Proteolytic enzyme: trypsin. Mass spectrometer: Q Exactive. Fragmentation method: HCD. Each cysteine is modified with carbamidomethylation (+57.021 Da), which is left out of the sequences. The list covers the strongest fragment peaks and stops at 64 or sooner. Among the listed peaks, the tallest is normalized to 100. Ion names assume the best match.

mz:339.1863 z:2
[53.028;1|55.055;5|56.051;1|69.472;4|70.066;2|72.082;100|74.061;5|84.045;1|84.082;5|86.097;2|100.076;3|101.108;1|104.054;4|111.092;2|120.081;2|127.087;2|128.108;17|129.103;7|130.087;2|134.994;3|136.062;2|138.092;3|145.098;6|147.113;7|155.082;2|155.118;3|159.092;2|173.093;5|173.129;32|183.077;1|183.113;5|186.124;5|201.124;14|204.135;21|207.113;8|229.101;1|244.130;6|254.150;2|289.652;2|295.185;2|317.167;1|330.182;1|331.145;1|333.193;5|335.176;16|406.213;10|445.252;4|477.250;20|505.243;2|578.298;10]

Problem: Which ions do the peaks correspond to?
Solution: y1+ +K at 147.11, y2+ +G at 204.14, y3+ +M at 335.18, y4+ +A at 406.21, y5+ +A at 477.25, y6+ +T at 578.30, y6++ at 289.65, b2+ +VT at 201.12, y1-H2O+ at 129.10, y1-NH3+ at 130.09, y2-H2O+ at 186.12, y3-H2O+ at 317.17, b2-H2O+ at 183.11, b3-H2O+ at 254.15, a2+ at 173.13, precursor-H2O++ at 330.18, TA-CO internal at 145.10, TA-H2O internal at 155.08, TA internal at 173.09, TAA internal at 244.13, AAMG internal at 331.15, imm(V) at 72.08, imm(T) at 74.06, imm(K-NH3) at 84.08, imm(K) at 101.11, imm(M) at 104.05

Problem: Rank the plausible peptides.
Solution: VTAAMGK (confident, 99%)

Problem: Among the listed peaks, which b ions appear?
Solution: b2.

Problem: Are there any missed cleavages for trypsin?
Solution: No, none.